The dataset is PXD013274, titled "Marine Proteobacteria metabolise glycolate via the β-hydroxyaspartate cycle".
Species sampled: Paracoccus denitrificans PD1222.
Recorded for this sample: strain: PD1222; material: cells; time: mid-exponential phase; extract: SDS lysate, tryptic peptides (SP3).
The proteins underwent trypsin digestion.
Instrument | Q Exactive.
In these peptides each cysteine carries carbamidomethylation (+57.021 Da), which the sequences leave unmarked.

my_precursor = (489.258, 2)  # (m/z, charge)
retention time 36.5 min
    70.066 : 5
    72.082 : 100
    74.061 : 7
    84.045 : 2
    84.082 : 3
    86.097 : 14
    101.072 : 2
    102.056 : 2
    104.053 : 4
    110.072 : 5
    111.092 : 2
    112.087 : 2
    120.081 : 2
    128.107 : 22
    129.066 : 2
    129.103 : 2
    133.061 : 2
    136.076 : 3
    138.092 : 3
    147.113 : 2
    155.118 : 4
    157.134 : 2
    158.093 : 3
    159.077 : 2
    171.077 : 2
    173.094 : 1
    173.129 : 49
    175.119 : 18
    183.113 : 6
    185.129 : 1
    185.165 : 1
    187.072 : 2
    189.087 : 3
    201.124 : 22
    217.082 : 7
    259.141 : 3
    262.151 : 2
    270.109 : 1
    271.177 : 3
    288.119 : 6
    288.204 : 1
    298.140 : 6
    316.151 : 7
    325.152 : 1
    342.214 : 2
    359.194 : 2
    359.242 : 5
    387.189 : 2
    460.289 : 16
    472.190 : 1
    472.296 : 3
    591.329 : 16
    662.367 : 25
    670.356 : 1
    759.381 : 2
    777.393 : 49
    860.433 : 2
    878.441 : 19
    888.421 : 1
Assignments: 72.082 [V immonium], 74.061 [T immonium], 86.097 [L/I immonium], 104.053 [M immonium], 112.087 [R-NH3 immonium], 157.134 [int AL-CO], 158.093 [y1-NH3], 159.077 [int DA-CO], 173.094 [int TA], 173.129 [a2], 175.119 [y1], 183.113 [b2-H2O], 185.129 [int AL], 187.072 [int DA], 189.087 [int TD-CO], 201.124 [b2], 217.082 [int TD], 270.109 [int TDA-H2O], 271.177 [y2-NH3], 288.119 [int TDA], 288.204 [y2], 298.140 [b3-H2O], 316.151 [b3], 342.214 [y3-NH3], 359.194 [a4], 359.242 [y3], 387.189 [b4], 460.289 [y4], 591.329 [y5], 662.367 [y6], 759.381 [y7-H2O], 777.393 [y7], 860.433 [y8-H2O], 878.441 [y8]
Peptide candidates: {"VTDAMTALR": "99%"}
Molecular formula: C40H72N12O14S; Monoisotopic mass: 976.5012 Da; Explained intensity: 83%; Cleavages seen: 8 of 8; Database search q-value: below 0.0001; From protein: Molybdopterin binding domain (Pden_1980, A1B3H8); Organism: Paracoccus denitrificans; Measured neutral mass: 976.501 Da